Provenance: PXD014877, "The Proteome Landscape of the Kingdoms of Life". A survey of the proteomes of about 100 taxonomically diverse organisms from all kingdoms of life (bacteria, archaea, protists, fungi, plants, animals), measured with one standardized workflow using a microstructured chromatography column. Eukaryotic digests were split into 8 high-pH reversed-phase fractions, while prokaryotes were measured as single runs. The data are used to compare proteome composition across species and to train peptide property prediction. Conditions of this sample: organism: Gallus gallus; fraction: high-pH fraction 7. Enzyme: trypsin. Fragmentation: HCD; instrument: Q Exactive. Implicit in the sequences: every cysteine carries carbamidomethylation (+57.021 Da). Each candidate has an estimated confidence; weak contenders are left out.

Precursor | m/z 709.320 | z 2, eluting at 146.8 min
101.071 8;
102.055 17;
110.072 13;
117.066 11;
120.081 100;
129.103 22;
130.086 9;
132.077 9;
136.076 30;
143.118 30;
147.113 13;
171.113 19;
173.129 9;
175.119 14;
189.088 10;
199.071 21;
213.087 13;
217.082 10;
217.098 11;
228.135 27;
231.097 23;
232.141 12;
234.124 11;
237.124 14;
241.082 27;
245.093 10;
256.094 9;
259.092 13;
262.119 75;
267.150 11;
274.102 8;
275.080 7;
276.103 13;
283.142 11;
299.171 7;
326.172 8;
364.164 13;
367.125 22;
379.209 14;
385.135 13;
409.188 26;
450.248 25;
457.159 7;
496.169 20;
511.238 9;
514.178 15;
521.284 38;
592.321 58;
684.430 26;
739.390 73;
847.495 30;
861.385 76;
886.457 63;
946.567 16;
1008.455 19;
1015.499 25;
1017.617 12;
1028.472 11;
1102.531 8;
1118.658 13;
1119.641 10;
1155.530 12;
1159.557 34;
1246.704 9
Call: EEGSEFFAAAFGR
Estimated probability: 0.99
Theoretical neutral mass: 1416.6310 Da; Matched intensity: 47%; Precursor neutral mass: 1416.625 Da; Order not shown by the fragments: none
Annotation: 102.055 is a(1); 120.081 is F immonium; 175.119 is y(1); 189.088 is internal SE-CO; 199.071 is internal SE-H2O; 217.082 is internal SE; 231.097 is a(2); 232.141 is y(2); 241.082 is b(2)-H2O; 256.094 is internal EGS-H2O; 259.092 is b(2); 274.102 is internal EGS; 379.209 is y(3); 385.135 is b(4)-H2O; 450.248 is y(4); 514.178 is b(5)-H2O; 521.284 is y(5); 592.321 is y(6); 739.390 is y(7); 886.457 is y(8); 1015.499 is y(9); 1102.531 is y(10); 1159.557 is y(11)